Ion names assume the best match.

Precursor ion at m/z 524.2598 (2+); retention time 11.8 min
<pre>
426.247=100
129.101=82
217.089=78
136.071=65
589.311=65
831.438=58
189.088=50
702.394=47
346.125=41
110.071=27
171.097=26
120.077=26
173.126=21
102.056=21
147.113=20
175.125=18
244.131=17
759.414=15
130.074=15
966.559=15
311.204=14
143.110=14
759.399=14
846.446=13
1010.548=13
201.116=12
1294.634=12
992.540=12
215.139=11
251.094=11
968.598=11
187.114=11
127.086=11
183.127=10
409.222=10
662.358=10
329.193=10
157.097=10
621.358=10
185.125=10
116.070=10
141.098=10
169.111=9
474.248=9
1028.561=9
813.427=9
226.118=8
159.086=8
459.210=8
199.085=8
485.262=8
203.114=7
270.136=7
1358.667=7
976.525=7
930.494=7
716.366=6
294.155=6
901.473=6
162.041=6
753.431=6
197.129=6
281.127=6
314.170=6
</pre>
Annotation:
y1+ +P	116.070
y3+ +GR	329.193
y4+ +P	426.247
y5+ +Y	589.311
y6+ +L	702.394
y7+ +E	831.438
b3+ +SEE	346.125
b4+ +L	459.210
y4-NH3+	409.222
y7-H2O+	813.427
a2+	189.088
YPGR internal	474.248
imm E	102.056
Rank 1: SEELYPGRP, firm, 99%
Mods: none | Formula: C46H70N12O16 | Mass error: +1.7 ppm | Matched intensity: 36% | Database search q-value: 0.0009 | Precursor neutral mass: 1046.505 Da | Termini: one end was not made by the enzyme | Residues the ladder does not order: S1-E2, G7-R8

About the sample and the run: The peptides result from digestion with trypsin.